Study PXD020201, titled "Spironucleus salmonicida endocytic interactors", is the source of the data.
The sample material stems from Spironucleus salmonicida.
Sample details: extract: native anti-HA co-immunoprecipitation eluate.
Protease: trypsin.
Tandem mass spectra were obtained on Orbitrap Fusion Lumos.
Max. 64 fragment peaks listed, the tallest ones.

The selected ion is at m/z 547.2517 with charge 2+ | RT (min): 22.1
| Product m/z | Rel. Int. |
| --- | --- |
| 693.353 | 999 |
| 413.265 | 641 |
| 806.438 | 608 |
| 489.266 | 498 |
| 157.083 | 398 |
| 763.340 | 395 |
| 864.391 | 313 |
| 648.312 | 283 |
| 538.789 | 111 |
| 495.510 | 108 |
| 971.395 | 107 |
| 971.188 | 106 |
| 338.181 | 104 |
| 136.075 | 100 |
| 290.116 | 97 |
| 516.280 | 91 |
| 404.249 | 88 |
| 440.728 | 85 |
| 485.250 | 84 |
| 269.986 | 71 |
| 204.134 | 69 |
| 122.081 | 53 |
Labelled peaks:
338.18  y2 +YR
485.25  y3 +F
648.31  y4 +Y
763.34  y5 +D
864.39  y6 +T
136.08  Imm-Y
Ranking:
  AGTTDYFYR 0.99
Precursor error: +1.1 ppm | Share of listed intensity explained: 24% | Bond coverage: 5 of 8 | Protein match: Uncharacterized protein (SS50377_15573, V6LLE5) | Order taken from the database: A1-T3, Y8-R9